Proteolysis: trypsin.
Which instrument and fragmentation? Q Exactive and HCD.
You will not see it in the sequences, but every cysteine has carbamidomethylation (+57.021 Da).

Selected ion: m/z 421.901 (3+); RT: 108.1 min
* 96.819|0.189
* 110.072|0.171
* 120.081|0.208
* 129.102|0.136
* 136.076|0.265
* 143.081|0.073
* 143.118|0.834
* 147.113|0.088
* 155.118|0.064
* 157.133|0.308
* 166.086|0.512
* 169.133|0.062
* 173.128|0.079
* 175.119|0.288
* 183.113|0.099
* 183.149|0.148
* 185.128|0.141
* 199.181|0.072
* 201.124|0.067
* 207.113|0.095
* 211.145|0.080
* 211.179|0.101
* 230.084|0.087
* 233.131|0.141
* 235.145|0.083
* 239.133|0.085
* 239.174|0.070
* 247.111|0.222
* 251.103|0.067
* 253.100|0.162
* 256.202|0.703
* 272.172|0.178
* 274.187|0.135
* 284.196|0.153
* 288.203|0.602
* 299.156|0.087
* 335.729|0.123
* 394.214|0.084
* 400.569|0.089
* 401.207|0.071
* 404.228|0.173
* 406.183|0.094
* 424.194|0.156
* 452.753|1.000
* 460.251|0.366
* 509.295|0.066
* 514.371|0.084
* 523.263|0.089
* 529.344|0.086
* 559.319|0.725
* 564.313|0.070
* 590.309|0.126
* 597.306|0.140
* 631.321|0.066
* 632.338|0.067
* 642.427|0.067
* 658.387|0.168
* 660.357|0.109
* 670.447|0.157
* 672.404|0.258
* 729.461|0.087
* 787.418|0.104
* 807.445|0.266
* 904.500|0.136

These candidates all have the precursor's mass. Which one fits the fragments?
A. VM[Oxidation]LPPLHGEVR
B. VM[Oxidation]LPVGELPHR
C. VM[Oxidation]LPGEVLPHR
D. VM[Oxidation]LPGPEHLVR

A. The matched b and y ions number 11 for A, 7 for B, 7 for C and 8 for D.

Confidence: 0.99
Ion assignments: y8++ at 452.753; y4 at 460.251; y1 at 175.119; y7 at 807.445; b2 at 247.111; y7++ at 404.228; imm H at 110.072; y5 at 597.306; y8 at 904.500; y2 at 274.187; b2-CH4SO at 183.113; prec-CH4SO+++ at 400.569; y5++ at 299.156; internal-PPLHGE at 631.321; y9++ at 509.295